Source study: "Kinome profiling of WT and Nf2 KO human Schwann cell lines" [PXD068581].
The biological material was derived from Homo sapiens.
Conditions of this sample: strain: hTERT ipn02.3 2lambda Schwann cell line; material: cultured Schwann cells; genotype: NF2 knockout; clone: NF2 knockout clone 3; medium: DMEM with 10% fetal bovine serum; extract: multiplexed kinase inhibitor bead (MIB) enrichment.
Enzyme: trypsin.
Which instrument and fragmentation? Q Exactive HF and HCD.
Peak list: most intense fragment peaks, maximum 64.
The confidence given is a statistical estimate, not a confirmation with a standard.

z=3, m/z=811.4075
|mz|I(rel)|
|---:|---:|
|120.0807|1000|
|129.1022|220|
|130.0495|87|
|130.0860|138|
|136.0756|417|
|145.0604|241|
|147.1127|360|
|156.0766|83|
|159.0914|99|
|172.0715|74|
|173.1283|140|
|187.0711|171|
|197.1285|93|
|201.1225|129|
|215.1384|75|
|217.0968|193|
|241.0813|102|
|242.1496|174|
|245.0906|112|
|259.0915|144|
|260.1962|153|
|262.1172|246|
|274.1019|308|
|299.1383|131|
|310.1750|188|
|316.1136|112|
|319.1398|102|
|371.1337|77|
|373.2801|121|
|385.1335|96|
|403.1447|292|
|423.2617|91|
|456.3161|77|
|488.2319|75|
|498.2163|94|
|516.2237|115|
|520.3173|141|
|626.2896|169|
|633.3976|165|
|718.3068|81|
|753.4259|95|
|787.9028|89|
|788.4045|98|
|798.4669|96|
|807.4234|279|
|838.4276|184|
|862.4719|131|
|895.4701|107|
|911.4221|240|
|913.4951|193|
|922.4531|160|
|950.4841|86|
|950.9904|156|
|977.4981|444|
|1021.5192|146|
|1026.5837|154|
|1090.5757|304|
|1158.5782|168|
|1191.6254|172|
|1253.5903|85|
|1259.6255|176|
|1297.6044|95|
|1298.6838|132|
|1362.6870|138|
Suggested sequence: SGEELQLTTTITHVDGPTEIYK, 99%
Calculated mass: 2431.2118 Da
Intensity explained: 40%
Protein: Protein wntless homolog (WLS, Q5T9L3)
Neutral mass: 2431.201 Da
Matched peaks: 147.1127 y1 | 310.1750 y2 | 423.2617 y3 | 807.4234 y7 | 922.4531 y8 | 1021.5192 y9 | 1158.5782 y10 | 1259.6255 y11 | 787.9028 y14^2+ | 838.4276 y15^2+ | 145.0604 b2 | 274.1019 b3 | 403.1447 b4 | 516.2237 b5 | 129.1022 y1-H2O | 130.0860 y1-NH3 | 950.4841 y17-NH3^2+ | 385.1335 b4-H2O | 498.2163 b5-H2O | 488.2319 a5 | 316.1136 int. GEE | 136.0756 Y immonium | 788.4045 y14^2+ isotope | 950.9904 y17-NH3^2+ isotope